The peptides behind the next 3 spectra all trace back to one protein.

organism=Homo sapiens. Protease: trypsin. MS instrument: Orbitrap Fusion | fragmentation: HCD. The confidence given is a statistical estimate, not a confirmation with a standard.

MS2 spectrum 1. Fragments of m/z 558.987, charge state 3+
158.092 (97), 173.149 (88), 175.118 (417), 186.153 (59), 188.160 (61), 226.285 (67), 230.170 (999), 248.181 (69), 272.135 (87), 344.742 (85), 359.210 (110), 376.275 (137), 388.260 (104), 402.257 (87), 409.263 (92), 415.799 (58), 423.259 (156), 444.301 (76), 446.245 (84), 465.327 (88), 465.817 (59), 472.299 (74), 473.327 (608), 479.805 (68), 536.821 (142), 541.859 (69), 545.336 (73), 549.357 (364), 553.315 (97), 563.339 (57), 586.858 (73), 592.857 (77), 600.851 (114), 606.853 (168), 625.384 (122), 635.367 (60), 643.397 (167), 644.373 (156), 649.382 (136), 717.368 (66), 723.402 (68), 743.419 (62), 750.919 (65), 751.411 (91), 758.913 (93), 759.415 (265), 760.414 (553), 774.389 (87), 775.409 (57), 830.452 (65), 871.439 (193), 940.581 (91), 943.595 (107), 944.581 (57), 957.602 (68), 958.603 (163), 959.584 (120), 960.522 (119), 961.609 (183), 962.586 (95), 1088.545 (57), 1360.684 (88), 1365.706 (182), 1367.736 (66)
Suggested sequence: [+229.1629]-K[+229.1629]EELNQSVNR (confidence 99%)
Assigned peaks: 158.092 (y(1)-NH3), 175.118 (y(1)), 230.170 (intact tag), 272.135 (y(2)-NH3), 423.259 (b(3)++), 479.805 (b(4)++), 536.821 (b(5)++), 553.315 (parent-NH3+++), 600.851 (b(6)++), 635.367 (b(7)-H2O++), 644.373 (b(7)++), 717.368 (y(6)), 750.919 (b(9)++), 830.452 (y(7)), 940.581 (b(4)-H2O), 958.603 (b(4)), 1088.545 (y(9))

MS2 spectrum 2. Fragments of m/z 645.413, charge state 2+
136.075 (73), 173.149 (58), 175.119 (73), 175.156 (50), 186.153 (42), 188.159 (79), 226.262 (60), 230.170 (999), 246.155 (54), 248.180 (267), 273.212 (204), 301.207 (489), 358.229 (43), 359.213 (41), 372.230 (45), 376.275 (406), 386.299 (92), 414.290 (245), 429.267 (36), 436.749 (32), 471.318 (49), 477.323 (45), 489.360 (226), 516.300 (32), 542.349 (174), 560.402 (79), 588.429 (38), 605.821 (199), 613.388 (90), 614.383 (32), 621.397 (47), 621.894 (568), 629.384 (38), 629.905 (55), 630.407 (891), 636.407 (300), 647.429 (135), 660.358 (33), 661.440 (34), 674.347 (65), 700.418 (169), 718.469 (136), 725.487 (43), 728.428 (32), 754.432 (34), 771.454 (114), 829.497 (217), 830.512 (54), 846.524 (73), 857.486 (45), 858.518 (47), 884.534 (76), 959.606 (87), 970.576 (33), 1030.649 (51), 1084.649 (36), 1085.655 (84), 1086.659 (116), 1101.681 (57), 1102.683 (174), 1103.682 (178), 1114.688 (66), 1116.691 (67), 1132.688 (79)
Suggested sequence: [+229.1629]-AQSLAITK[+229.1629] (confidence 99%)
Assigned peaks: 230.170 (intact tag), 273.212 (a(1)), 301.207 (b(1)), 376.275 (y(1)), 429.267 (b(2)), 477.323 (y(2)), 516.300 (b(3)), 629.384 (b(4)), 636.407 (parent-H2O++), 661.440 (y(4)), 700.418 (b(5))

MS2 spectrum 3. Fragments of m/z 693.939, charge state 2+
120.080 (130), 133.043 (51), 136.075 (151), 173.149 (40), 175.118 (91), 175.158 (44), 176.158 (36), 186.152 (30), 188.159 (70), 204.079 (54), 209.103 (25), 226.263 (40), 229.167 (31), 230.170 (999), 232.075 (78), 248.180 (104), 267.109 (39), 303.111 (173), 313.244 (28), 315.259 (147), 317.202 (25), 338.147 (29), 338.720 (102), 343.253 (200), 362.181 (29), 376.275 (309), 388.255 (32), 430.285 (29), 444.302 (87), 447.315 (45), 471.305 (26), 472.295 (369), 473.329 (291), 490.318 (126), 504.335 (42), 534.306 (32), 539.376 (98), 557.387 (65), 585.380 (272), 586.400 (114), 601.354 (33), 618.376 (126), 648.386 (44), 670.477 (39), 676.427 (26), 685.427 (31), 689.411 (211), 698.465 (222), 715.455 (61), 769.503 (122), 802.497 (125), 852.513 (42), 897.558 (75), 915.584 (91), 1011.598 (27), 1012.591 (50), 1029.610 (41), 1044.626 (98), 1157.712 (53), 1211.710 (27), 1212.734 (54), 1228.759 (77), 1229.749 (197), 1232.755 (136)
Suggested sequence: [+229.1629]-LELLAQNK[+229.1629] (confidence 99%)
Assigned peaks: 230.170 (intact tag), 315.259 (a(1)), 343.253 (b(1)), 376.275 (y(1)), 444.302 (a(2)), 472.295 (b(2)), 490.318 (y(2)), 557.387 (a(3)), 585.380 (b(3)), 601.354 (y(3)-NH3), 618.376 (y(3)), 685.427 (parent-NH3++), 689.411 (y(4)), 698.465 (b(4)), 769.503 (b(5)), 802.497 (y(5)), 897.558 (b(6)), 915.584 (y(6)), 1011.598 (b(7)), 1044.626 (y(7))

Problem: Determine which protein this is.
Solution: Centriole and centriolar satellite protein OFD1 (OFD1, O75665).

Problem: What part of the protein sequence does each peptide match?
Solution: KEELNQSVNR (393-402), AQSLAITK (415-422), LELLAQNK (445-452).

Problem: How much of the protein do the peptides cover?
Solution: Covered residues: 26/1012 (3%).